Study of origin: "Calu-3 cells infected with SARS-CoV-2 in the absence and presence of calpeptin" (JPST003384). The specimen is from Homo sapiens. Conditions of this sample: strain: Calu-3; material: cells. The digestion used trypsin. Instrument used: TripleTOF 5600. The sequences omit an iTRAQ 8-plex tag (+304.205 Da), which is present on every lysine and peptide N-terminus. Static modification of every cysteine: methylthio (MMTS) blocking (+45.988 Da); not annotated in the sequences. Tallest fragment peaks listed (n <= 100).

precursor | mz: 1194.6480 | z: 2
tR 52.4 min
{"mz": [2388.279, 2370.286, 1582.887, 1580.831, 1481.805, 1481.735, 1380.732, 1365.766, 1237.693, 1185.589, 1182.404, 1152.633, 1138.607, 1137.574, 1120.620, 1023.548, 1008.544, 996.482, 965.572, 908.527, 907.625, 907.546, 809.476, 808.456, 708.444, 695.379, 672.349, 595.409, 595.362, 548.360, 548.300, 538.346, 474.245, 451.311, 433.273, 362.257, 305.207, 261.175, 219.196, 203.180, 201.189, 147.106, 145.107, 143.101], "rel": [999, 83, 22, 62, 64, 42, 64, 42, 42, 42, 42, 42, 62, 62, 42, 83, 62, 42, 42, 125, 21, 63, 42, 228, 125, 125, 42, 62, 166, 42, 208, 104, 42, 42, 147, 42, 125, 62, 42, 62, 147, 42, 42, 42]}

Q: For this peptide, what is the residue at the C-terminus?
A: It is lysine (K).

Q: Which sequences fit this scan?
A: GADFLVTEVENGGSLGSK
Reliability: almost certain, 99%

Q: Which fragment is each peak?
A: y_1 at 451.31, y_2 at 538.35, y_3 at 595.36, y_4 at 708.44, y_9 at 1152.63, y_11 at 1380.73, y_13 at 1580.83, b_2 at 433.27, b_3 at 548.30, b_4 at 695.38, b_5 at 808.46

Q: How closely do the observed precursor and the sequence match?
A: m/z (calc) = 1194.6470; error = +0.9 ppm.

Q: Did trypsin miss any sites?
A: No.

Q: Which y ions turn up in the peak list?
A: y1, y2, y3, y4, y9, y11 and y13.

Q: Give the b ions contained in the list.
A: b2, b3, b4 and b5.